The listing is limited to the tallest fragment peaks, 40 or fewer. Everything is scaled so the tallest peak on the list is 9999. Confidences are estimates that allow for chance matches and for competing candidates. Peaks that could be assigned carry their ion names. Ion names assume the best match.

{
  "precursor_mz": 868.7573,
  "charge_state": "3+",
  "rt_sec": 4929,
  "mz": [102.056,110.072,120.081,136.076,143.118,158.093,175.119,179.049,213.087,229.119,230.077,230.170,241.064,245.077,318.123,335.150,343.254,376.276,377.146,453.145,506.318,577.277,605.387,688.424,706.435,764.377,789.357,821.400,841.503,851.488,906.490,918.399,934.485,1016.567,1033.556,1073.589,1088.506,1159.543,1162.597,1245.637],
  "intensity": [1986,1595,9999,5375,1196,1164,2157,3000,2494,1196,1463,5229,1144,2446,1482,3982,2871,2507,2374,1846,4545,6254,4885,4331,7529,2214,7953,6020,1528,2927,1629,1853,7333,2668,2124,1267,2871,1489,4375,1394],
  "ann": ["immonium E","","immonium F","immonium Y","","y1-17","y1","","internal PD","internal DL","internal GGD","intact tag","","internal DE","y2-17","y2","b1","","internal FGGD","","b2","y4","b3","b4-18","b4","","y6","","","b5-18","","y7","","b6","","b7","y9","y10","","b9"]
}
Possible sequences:
  [+229.1629]-LYVTYFGGDEAAGLEPDLEC[+57.0215]R	99%
Mods: a TMT 6/10/11-plex tag on the N-terminus and carbamidomethylation on C20 | Elemental formula: C113[13C]4H175N26[15N]O38S | Calculated mass: 2603.2417 Da | Mass error: +3.2 ppm | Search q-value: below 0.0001 | Taxon: Mus musculus | Neutral mass: 2603.250 Da

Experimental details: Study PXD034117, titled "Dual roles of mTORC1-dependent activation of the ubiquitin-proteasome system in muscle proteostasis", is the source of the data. Organism: Mus musculus. Sample conditions: material: skeletal muscle. The proteins underwent trypsin digestion. Spectra were acquired on Q Exactive HF.